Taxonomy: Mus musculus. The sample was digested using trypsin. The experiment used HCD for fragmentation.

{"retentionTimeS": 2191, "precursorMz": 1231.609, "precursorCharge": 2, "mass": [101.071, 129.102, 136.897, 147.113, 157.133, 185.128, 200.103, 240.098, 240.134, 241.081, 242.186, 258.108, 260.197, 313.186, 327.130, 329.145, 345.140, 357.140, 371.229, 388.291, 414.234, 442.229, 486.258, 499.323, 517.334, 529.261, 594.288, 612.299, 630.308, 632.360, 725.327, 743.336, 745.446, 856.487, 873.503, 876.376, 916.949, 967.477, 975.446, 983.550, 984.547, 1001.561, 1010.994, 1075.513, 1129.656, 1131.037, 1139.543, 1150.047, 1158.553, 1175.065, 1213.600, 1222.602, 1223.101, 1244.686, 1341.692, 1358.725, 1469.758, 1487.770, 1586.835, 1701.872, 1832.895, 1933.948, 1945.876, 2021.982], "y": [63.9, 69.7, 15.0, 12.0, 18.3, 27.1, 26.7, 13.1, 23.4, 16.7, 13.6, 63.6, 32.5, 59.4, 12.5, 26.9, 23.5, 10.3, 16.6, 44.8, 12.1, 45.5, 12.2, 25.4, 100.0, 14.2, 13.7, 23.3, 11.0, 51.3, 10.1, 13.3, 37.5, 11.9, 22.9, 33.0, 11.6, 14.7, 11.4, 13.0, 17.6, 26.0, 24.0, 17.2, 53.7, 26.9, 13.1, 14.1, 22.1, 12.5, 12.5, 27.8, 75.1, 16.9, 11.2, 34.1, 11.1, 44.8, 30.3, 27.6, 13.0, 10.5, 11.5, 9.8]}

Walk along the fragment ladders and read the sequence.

The neutral mass calculated from the precursor m/z 1231.609 and charge 2+ is 2461.203 Da.

y ions in order from the C-terminus, measured from water plus a proton (19.018):
y1 147.113: +128.095 = K
y2 260.197: +113.084 = L/I
y3 388.291: +128.094 = K
y4 517.334: +129.043 = E
y5 632.360: +115.026 = D
y6 745.446: +113.086 = L/I
y7 873.503: +128.057 = Q
y8 1001.561: +128.058 = Q
y9 1129.656: +128.095 = K
y10 1244.686: +115.030 = D
y11 1358.725: +114.039 = N
y12 1487.770: +129.045 = E
y13 1586.835: +99.065 = V
y14 1701.872: +115.037 = D
y15 1832.895: +131.023 = M
y16 1933.948: +101.053 = T
The gap from the last y ion to the whole peptide (MH+) is 528.26, which corresponds to an unassigned stretch

b ions, from the N-terminus, starting at a proton (1.007):
b2 185.128: +184.121 = possibly A + L/I
b3 313.186: +128.058 = Q
b4 442.229: +129.043 = E
b5 529.261: +87.032 = S
b6 630.308: +101.047 = T
b8 876.376: +246.068 = possibly D + M
b9 975.446: +99.070 = V
b(n) 1945.876: +970.430 = an unassigned stretch

Putting the steps together: [gap 184.121]QESTMDVENDKQQLDEKLK. This is not a full sequence. L = Leu or Ile.

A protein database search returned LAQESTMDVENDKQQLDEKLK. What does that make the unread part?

Gap 184.121 -> LA (184.121)
Peptide mass: 2461.201 Da (calculated).

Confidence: 99%
Fragment assignments: 517.33 y4, 1223.10 precursor-NH3^2+, 129.10 y1-H2O, 101.07 immonium Q, 258.11 int(QE), 313.19 b3, 1129.66 y9, 632.36 y5, 442.23 b4, 388.29 y3, 1487.77 y12, 745.45 y6, 1358.73 y11, 876.38 b8, 260.20 y2, 1586.84 y13, 1222.60 precursor-H2O^2+, 1701.87 y14, 185.13 b2, 329.15 int(AQE), 1131.04 y19-NH3^2+, 200.10 int(AQ), 1001.56 y8, 499.32 y4-H2O, 1010.99 y17^2+, 345.14 int(QES), 612.30 b6-H2O, 873.50 y7, 1158.55 b20^2+, 157.13 a2, 1075.51 y18^2+, 1244.69 y10, 371.23 int(EKL), 967.48 y16^2+, 529.26 b5, 1150.05 b20-NH3^2+, 242.19 y2-H2O, 743.34 b7-H2O, 240.10 int(QE-H2O), 1139.54 y19^2+, 983.55 y8-H2O, 1832.90 y15, 327.13 int(QES-H2O), 1175.07 y20^2+, 486.26 int(LDEK), 414.23 a4, 147.11 y1, 916.95 y15^2+, 1945.88 b17, 975.45 b9, 1341.69 y11-NH3, 1469.76 y12-H2O, 630.31 b6, 1933.95 y16